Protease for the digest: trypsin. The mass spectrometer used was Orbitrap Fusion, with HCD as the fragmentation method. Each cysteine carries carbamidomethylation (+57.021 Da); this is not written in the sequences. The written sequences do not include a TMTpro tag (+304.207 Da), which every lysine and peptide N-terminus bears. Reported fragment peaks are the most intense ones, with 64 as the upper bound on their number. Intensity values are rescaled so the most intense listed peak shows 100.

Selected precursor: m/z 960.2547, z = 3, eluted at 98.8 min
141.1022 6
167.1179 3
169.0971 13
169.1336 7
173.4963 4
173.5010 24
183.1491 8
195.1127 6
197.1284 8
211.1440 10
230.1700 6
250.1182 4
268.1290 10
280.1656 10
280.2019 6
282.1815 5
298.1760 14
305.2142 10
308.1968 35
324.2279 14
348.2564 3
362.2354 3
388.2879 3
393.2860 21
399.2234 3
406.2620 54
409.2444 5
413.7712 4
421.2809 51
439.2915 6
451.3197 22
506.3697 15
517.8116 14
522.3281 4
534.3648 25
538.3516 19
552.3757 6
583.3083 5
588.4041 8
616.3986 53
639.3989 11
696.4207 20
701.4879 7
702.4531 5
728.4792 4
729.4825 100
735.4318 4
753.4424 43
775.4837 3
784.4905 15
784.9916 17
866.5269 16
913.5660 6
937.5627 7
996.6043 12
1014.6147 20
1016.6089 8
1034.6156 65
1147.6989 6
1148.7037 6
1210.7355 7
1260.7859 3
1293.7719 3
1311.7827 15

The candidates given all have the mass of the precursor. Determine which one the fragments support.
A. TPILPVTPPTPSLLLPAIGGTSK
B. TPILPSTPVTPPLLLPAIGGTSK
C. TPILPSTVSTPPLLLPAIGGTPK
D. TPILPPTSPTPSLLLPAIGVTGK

It's B: TPILPSTPVTPPLLLPAIGGTSK.

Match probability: 99%
Identified fragments: 451.3197 -> y_1, 538.3516 -> y_2, 639.3989 -> y_3, 696.4207 -> y_4, 753.4424 -> y_5, 866.5269 -> y_6, 937.5627 -> y_7, 1034.6156 -> y_8, 517.8116 -> y_8²⁺, 1147.6989 -> y_9, 1260.7859 -> y_10, 784.4905 -> y_13²⁺, 406.2620 -> b_1, 616.3986 -> b_3, 729.4825 -> b_4, 913.5660 -> b_6, 1014.6147 -> b_7, 1210.7355 -> b_9, 1311.7827 -> b_10, 735.4318 -> y_5-H2O, 1016.6089 -> y_8-H2O, 775.4837 -> y_13-H2O²⁺, 996.6043 -> b_7-H2O, 1293.7719 -> b_10-H2O, 588.4041 -> a_3, 701.4879 -> a_4, 141.1022 -> int. PA-CO, 167.1179 -> int. PP-CO, 169.0971 -> int. PA, 169.1336 -> int. PV-CO, 183.1491 -> int. PI-CO, 195.1127 -> int. PP, 197.1284 -> int. PV, 211.1440 -> int. PI, 280.1656 -> int. LPS-H2O, 282.1815 -> int. LPA, 298.1760 -> int. LPS, 308.1968 -> int. PPL, 324.2279 -> int. PIL, 399.2234 -> int. LPST, 409.2444 -> int. TPPL, 421.2809 -> int. PILP, 534.3648 -> int. PPLLL, 583.3083 -> int. PSTPVT, 305.2142 -> cleaved tag, 784.9916 -> y_13²⁺+i, 1148.7037 -> y_9+i